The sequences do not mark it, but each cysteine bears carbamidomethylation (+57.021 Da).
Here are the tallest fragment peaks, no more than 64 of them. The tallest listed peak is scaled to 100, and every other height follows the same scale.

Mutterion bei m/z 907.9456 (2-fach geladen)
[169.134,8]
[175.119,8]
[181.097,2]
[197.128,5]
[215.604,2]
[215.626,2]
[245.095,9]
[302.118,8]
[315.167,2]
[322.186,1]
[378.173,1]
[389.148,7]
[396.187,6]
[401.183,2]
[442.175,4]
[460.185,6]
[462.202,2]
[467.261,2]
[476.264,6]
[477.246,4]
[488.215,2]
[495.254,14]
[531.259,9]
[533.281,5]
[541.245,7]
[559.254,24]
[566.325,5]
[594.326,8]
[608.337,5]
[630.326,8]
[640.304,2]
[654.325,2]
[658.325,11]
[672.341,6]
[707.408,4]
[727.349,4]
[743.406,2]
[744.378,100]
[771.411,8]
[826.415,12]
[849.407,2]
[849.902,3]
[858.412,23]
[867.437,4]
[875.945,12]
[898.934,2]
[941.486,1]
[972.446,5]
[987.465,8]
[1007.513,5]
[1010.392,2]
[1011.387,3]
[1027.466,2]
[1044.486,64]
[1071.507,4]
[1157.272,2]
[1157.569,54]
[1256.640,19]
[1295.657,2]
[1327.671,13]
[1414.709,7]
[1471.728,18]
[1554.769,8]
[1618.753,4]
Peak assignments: [(175.119, "y1"), (322.186, "y2"), (476.264, "y4"), (533.281, "y5"), (744.378, "y7"), (987.465, "y9"), (1044.486, "y10"), (1157.569, "y11"), (1256.640, "y12"), (1327.671, "y13"), (1414.709, "y14"), (1471.728, "y15"), (1618.753, "y16"), (858.412, "y17²⁺"), (197.128, "b2"), (401.183, "b4"), (488.215, "b5"), (559.254, "b6"), (658.325, "b7"), (771.411, "b8"), (1071.507, "b11"), (727.349, "y7-NH3"), (1027.466, "y10-NH3"), (1554.769, "y16-CH4SO"), (826.415, "y17-CH4SO²⁺"), (849.407, "y17-H2O²⁺"), (849.902, "y17-NH3²⁺"), (495.254, "b6-CH4SO"), (541.245, "b6-H2O"), (594.326, "b7-CH4SO"), (640.304, "b7-H2O"), (707.408, "b8-CH4SO"), (1007.513, "b11-CH4SO"), (169.134, "a2"), (531.259, "a6"), (630.326, "a7"), (743.406, "a8"), (875.945, "p-CH4SO²⁺"), (898.934, "p-H2O²⁺"), (245.095, "int. PM[Oxidation]"), (302.118, "int. PM[Oxidation]G"), (315.167, "int. GSAV"), (389.148, "int. PM[Oxidation]GS"), (460.185, "int. PM[Oxidation]GSA")]
Matches: {"VPM[Oxidation]GSAVIGQDPNGPGFR": 0.99}
Modifications: oxidation on M3 | Error: -0.8 ppm | Source protein: 3-ketoacyl-CoA thiolase (Thiolase I, acetyl-CoA transferase) (fadA, Q0RG14) | Location: 124-141 | Organism: Frankia alni

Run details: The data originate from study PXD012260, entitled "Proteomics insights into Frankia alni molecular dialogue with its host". The sample derives from Frankia alni ACN14a. Experimental condition: strain: ACN14a. Protein digestion was performed with trypsin. The mass spectrometer was Q Exactive.